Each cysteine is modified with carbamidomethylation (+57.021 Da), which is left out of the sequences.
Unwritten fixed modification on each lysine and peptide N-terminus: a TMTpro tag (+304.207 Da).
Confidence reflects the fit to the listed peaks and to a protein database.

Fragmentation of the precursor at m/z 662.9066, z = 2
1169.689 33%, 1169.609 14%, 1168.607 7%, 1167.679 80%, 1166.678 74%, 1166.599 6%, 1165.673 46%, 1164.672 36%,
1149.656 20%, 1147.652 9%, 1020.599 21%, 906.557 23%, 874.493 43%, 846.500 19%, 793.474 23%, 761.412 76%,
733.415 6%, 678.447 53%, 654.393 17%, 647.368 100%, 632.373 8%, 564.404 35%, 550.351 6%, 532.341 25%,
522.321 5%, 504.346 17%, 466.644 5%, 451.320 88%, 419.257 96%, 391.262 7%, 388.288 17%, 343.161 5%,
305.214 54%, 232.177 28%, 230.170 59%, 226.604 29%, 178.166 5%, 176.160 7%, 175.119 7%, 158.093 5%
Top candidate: NLDGGLK [toss-up, 60%]; else NLGDGLK [long shot, 15%]
The order of two neighbouring residues is in doubt.
Precursor neutral mass: 1323.799 Da
Marked peaks (first sequence): {"y(1)": 451.320, "y(2)": 564.404, "y(4)": 678.447, "y(5)": 793.474, "y(6)": 906.557, "b(1)": 419.257, "b(2)": 532.341, "b(3)": 647.368, "b(5)": 761.412, "b(6)": 874.493, "a(1)": 391.262, "a(2)": 504.346, "a(5)": 733.415, "a(6)": 846.500, "parent-NH3++": 654.393, "internal LDGG": 343.161, "cleaved tag": 305.214}

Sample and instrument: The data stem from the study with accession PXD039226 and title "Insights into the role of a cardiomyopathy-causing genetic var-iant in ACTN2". Sample organism: Mus musculus. Sample conditions: strain: C57BL/6J; material: embryonic heart ventricle; time: embryonic day 15.5; multiplexed genotypes: wild type and homozygous Actn2 p.Met228Thr (6 each). Proteolysis was carried out with trypsin. MS used: Q Exactive HF.